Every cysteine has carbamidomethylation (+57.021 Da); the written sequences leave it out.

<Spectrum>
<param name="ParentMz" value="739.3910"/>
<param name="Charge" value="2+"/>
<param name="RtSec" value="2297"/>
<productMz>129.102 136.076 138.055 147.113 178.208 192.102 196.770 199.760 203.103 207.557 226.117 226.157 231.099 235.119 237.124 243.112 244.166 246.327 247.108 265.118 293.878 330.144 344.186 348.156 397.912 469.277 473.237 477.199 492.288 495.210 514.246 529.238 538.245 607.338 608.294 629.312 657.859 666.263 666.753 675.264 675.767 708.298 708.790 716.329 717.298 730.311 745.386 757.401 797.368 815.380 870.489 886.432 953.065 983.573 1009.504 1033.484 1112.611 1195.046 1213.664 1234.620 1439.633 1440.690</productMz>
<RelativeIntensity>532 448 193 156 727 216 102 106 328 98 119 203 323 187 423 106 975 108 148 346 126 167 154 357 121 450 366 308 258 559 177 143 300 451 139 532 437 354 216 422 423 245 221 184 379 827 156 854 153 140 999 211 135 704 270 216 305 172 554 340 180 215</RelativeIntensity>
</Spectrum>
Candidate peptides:
#1 YTTEIIKCPQPK (prob. 99%)
Calculated mass: 1476.7647 Da
Precursor mass error: +1.9 ppm
Observed mass: 1476.767 Da
Fragment assignments: y1 147.113 | y2 244.166 | y4 469.277 | y5 629.312 | y6 757.401 | y7 870.489 | y8 983.573 | y8++ 492.288 | y9 1112.611 | y10 1213.664 | y10++ 607.338 | y11++ 657.859 | b2 265.118 | b4 495.210 | b5 608.294 | b8 1009.504 | b10 1234.620 | y1-H2O 129.102 | y2-H2O 226.157 | b2-H2O 247.108 | b3-H2O 348.156 | b4-H2O 477.199 | a2 237.124 | internal TT 203.103 | internal TE 231.099 | internal KCPQ 514.246 | imm(Y) 136.076

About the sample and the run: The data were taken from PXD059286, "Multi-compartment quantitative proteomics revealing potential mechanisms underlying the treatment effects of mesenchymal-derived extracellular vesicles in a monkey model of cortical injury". This sample is of Macaca mulatta origin. enzyme=trypsin. The measurements used Orbitrap Fusion Lumos as the mass spectrometer and HCD for fragmentation.